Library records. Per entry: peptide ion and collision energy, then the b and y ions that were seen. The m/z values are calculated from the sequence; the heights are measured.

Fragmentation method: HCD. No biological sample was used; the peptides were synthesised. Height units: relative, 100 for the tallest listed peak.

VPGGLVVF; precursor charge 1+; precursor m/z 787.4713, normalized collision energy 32
197.128	4	b2
265.155	5	y2
311.171	9	b4
424.255	100	b5
523.324	70	b6
622.392	16	b7
688.403	12	y7

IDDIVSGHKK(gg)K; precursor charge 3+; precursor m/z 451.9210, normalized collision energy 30
147.113	8	y1
229.118	17	b2
344.145	22	b3
399.733	11	y6++
449.267	31	y7++
505.809	20	y8++
517.346	6	y3
563.322	40	y9++
620.836	100	y10++
654.405	3	y4
711.426	11	y5
798.458	32	y6
897.526	18	y7

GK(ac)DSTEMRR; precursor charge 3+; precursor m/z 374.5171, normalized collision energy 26
175.119	3	y1
228.134	7	b2
231.634	7	y3++
346.679	2	y5++
390.195	32	y6++
447.709	100	y7++
532.761	2	y8++

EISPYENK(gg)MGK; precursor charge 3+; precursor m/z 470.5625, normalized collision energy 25
147.113	6	y1
204.134	12	y2
243.134	4	b2
289.160	2	y4++
335.175	14	y3
346.181	3	y5++
492.234	11	y7++
540.761	100	y8++
577.313	7	y4
584.277	67	y9++
590.282	2	b5
691.356	10	y5
719.325	1	b6
820.398	13	y6
833.368	2	b7
983.461	10	y7

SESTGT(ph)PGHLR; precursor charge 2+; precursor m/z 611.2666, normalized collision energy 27
175.119	14	y1
217.082	53	b2
288.203	11	y2
304.114	17	b3
459.713	9	y8++
503.229	75	y9++
579.336	100	y5
760.350	6	y6
817.372	32	y7
918.419	29	y8
1005.451	57	y9
1047.414	8	b10

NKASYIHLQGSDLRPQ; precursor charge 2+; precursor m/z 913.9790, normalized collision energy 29
147.076	20	y1
243.145	19	b2
244.129	36	y2
314.182	15	b3
513.314	100	y4
564.278	12	b5
677.362	31	b6
715.373	8	y6
757.392	13	y13++
772.395	30	y7
792.418	10	b14++
792.910	29	y14++
814.421	35	b7
840.944	12	b15++
856.958	13	y15++
900.453	51	y8
927.505	23	b8
1013.537	47	y9
1055.563	15	b9
1150.596	80	y10
1263.680	31	y11
1314.644	35	b12
1427.728	13	b13
1513.776	19	y13
1584.813	23	y14

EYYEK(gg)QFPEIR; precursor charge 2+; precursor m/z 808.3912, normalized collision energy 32
175.119	18	y1
288.203	33	y2
293.113	35	b2
417.246	7	y3
456.177	6	b3
514.298	100	y4
516.285	10	y7++
580.807	2	y8++
585.219	3	b4
661.367	68	y5
743.870	1	y10++
789.425	72	y6
827.357	3	b5
955.416	2	b6
1031.563	46	y7
1102.484	3	b7
1160.606	38	y8
1323.669	27	y9

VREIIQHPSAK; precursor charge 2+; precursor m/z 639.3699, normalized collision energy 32
147.113	6	y1
218.150	13	y2
256.177	4	b2
305.182	10	y3
370.227	1	b6++
385.219	5	b3
402.235	95	y4
438.756	26	b7++
487.283	6	b8++
530.799	29	b9++
539.294	9	y5
566.317	17	b10++
589.836	2	y10++
611.388	10	b5
667.352	5	y6
739.446	43	b6
780.436	3	y7
876.505	100	b7
893.520	1	y8
1022.563	4	y9
1131.627	2	b10

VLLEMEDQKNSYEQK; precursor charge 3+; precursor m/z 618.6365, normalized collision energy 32
147.113	13	y1
213.160	59	b2
275.171	19	y2
326.244	5	b3
404.214	6	y3
448.727	1	y7++
455.286	1	b4
512.757	5	y8++
567.277	6	y4
570.270	7	y9++
634.791	13	y10++
654.309	10	y5
700.312	49	y11++
764.833	41	y12++
768.352	21	y6
821.375	100	y13++
877.917	22	y14++
896.447	13	y7
1024.506	9	y8
1139.533	13	y9
1268.575	10	y10
1399.616	7	y11
1528.658	2	y12

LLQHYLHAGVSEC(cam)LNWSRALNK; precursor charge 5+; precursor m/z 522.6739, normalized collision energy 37
147.113	37	y1
227.175	23	b2
261.156	29	y2
301.193	3	y5++
344.709	15	y6++
355.234	11	b3
374.240	5	y3
421.221	3	y10+++
437.748	47	y7++
445.277	6	y4
453.253	57	b7++
488.772	27	b8++
492.293	15	b4
494.770	85	y8++
517.283	100	b9++
545.275	12	y14+++
551.312	34	y9++
566.817	52	b10++
610.333	33	b11++
631.327	21	y10++
652.335	5	y17+++
655.356	32	b5
674.854	18	b12++
688.410	70	y6
722.362	3	b18+++
739.364	4	y12++
754.869	6	b13++
768.440	29	b6
874.489	32	y7
905.499	19	b7
921.457	3	y16++
988.532	30	y8
1033.558	12	b9
1132.626	7	b10

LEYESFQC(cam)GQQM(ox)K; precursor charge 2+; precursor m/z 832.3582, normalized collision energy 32
147.113	7	y1
243.134	100	b2
294.148	19	y2
406.197	19	b3
422.207	8	y3
448.192	3	y7++
521.726	2	y8++
535.240	4	b4
550.265	3	y4
565.242	1	y9++
607.287	25	y5
622.272	3	b5
711.295	2	y11++
767.317	36	y6
769.340	2	b6
895.376	17	y7
897.399	1	b7
1042.444	18	y8
1114.451	1	b9
1129.476	37	y9
1258.519	14	y10
1421.582	9	y11

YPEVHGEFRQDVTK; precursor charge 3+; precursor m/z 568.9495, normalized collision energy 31
147.113	32	y1
248.160	23	y2
261.123	17	b2
347.229	15	y3
390.166	15	b3
447.246	32	y7++
489.234	4	b4
511.767	2	y8++
540.278	28	y9++
608.807	92	y10++
626.293	2	b5
658.341	59	y11++
679.810	13	b11++
722.863	81	y12++
729.344	8	b12++
771.389	100	y13++
779.868	4	b13++
812.357	4	b7
893.484	2	y7
1079.548	19	y9